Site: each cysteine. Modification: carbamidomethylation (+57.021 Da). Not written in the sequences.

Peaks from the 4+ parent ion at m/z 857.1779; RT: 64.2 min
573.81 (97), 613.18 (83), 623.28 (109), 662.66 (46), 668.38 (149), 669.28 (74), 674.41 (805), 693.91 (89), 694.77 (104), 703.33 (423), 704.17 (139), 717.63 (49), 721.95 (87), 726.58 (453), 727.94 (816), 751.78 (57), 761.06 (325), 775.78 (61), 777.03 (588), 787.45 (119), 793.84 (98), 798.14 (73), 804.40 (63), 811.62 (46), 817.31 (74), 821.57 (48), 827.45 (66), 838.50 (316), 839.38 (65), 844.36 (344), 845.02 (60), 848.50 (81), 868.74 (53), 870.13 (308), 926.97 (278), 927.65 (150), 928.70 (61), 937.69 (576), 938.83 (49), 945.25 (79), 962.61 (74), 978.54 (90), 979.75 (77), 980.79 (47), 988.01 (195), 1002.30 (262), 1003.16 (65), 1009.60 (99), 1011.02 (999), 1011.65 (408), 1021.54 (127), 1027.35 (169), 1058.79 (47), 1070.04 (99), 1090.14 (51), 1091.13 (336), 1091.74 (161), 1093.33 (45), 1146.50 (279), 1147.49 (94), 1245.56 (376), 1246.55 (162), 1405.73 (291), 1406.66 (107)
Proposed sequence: AFQFVETHGEVCPANWTPESPTIK[+6.0201]PSPTASK[+6.0201], 99%
Calculated monoisotopic mass: 3424.6800 Da
Precursor mass error: +0.7 ppm
Explained intensity: 71%
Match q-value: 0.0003
Residues whose order the peaks leave open: A1-F2, Q3-F4, E6-E10, P18-I23, K24-K31
Assignments: y8 827.45, y14^2+ 726.58, y15^2+ 777.03, y16^2+ 870.13, y17^2+ 926.97, y18^2+ 962.61, y19^2+ 1011.02, y19^3+ 674.41, y20^2+ 1091.13, y20^3+ 727.94, y21^3+ 761.06, y26^3+ 945.25, y27^3+ 978.54, y29^3+ 1070.04, b10 1146.50, b10^2+ 573.81, b11 1245.56, b11^2+ 623.28, b12 1405.73, b12^2+ 703.33, b13^2+ 751.78, b14^2+ 787.45, b15^2+ 844.36, b16^2+ 937.69, b17^2+ 988.01, y28^3+ or b18-H2O^2+ 1027.35, b10 isotope 1147.49, b11 isotope 1246.55, b12 isotope 1406.66

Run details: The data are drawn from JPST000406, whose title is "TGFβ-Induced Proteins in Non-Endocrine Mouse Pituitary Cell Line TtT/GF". The sample derives from Mus musculus. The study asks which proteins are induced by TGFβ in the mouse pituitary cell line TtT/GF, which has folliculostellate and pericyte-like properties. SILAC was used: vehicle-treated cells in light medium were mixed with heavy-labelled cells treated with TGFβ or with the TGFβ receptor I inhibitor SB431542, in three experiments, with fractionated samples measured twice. Recorded for this sample: strain: TtT/GF; material: cultured cells; silac mix: vehicle (light) and TGFβ (heavy); fraction: fraction 10. Digestion of the proteins employed trypsin. Spectrometer: LTQ Orbitrap. Fragments were measured at unit resolution, so match them within 0.5 m/z.